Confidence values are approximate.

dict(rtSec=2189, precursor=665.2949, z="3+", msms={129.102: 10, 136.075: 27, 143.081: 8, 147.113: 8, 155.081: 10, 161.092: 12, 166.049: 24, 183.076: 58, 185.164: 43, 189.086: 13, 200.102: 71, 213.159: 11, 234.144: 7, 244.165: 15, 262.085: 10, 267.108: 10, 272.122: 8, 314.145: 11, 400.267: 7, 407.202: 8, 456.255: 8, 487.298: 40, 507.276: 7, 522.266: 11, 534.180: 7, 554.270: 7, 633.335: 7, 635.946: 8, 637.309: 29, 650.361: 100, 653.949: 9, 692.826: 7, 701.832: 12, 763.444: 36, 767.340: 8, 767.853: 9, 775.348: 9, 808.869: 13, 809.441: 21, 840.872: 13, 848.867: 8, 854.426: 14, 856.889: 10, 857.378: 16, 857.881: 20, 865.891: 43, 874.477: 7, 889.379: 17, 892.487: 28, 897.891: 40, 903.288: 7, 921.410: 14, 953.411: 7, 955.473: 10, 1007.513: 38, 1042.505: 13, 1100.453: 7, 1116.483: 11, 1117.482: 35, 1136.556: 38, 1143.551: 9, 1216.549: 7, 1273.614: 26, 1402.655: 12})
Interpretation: AQNMM(ox)EHEDEIYSRPK (80%) or AQNM(ox)MEHEDEIYSRPK (15%)
Observed mass: 1992.863 Da
Annotated peaks, assuming the first: y1 at 147.113; y2 at 244.165; y3 at 400.267; y4 at 487.298; y5 at 650.361; y6 at 763.444; y7 at 892.487; y8 at 1007.513; y9 at 1136.556; y10 at 1273.614; y10^2 at 637.309; y11 at 1402.655; y11^2 at 701.832; y12^2 at 775.348; y13^2 at 840.872; y14^2 at 897.891; b2 at 200.102; b3 at 314.145; y1-H2O at 129.102; y5-NH3 at 633.335; y7-H2O at 874.477; y11-H2O^2 at 692.826; y13-CH4SO^2 at 808.869; y14-CH4SO^2 at 865.891; y14-NH3^2 at 889.379; y15-NH3^2 at 953.411; b2-NH3 at 183.076; internal EH at 267.108; internal YSR at 407.202; imm. Y at 136.075

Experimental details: The sample derives from Marchantia polymorpha. Proteins were subjected to digestion with trypsin. Tandem mass spectra were obtained on Orbitrap Exploris 480 by means of HCD fragmentation.